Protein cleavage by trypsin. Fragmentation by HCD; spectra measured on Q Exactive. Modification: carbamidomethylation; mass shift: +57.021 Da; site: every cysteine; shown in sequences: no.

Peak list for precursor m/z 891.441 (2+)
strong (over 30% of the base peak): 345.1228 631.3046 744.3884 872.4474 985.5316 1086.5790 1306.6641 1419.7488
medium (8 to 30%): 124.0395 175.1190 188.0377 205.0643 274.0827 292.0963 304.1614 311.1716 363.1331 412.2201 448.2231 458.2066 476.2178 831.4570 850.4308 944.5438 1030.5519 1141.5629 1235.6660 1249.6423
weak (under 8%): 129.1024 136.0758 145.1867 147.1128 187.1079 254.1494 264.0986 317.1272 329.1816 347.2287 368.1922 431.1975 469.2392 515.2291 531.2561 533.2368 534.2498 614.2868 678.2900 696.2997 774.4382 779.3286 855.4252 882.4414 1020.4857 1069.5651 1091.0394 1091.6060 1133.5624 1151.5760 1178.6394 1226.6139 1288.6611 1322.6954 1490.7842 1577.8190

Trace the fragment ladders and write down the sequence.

With m/z 891.441 and charge 2+, the precursor has a neutral mass of 1780.867 Da.

Series: y; read from: C-terminus; start: water plus a proton (19.018):
y1 175.1190: +156.1012 = R
y2 304.1614: +129.0424 = E
y4 534.2498: +230.0884 = maybe E + T; order not shown
y5 631.3046: +97.0548 = P
y6 744.3884: +113.0838 = L/I
y7 872.4474: +128.0590 = Q
y8 985.5316: +113.0842 = L/I
y9 1086.5790: +101.0474 = T
y10 1249.6423: +163.0633 = Y
y11 1306.6641: +57.0218 = G
y12 1419.7488: +113.0847 = L/I
y13 1490.7842: +71.0354 = A
y14 1577.8190: +87.0348 = S
The last y ion falls 204.06 short of MH+, which corresponds to maybe G + M(+15.99); order not shown

b series, N-terminal residue first, counted from a proton (1.007):
b2 205.0643: +204.0570 = maybe G + M(+15.99); order not shown
b3 292.0963: +87.0320 = S
b4 363.1331: +71.0368 = A
b5 476.2178: +113.0847 = L/I
b6 533.2368: +57.0190 = G
b7 696.2997: +163.0629 = Y
b ion 1151.5760: +455.2763 = unidentified residues

Together the steps give [204.0570 Da]SALGYTLQLP[230.0884 Da]ER, with each open stretch written as its mass. L is written for L/I.

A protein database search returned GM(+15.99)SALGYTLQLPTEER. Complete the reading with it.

- GM(+15.99): calculated 204.057, observed 204.0570
- TE: calculated 230.090, observed 230.0884
Calculated mass 1780.867 Da; observed 1780.867 Da.

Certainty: 99%
Identified fragments: 631.3046 [y5], 1306.6641 [y11], 1086.5790 [y9], 744.3884 [y6], 872.4474 [y7], 985.5316 [y8], 1419.7488 [y12], 345.1228 [b4-H2O], 1249.6423 [y10], 205.0643 [b2], 363.1331 [b4], 304.1614 [y2], 274.0827 [b3-H2O], 175.1190 [y1], 292.0963 [b3], 448.2231 [a5], 458.2066 [b5-H2O], 476.2178 [b5], 412.2201 [b5-CH4SO], 1577.8190 [y14], 678.2900 [b7-H2O], 882.4414 [precursor-H2O++], 534.2498 [y4], 1490.7842 [y13], 855.4252 [y7-NH3], 329.1816 [int. SALG], 136.0758 [immonium Y], 515.2291 [b6-H2O], 696.2997 [b7], 264.0986 [a3], 533.2368 [b6], 1288.6611 [y11-H2O], 469.2392 [b6-CH4SO], 1133.5624 [b11-H2O], 1020.4857 [b10-H2O], 1151.5760 [b11]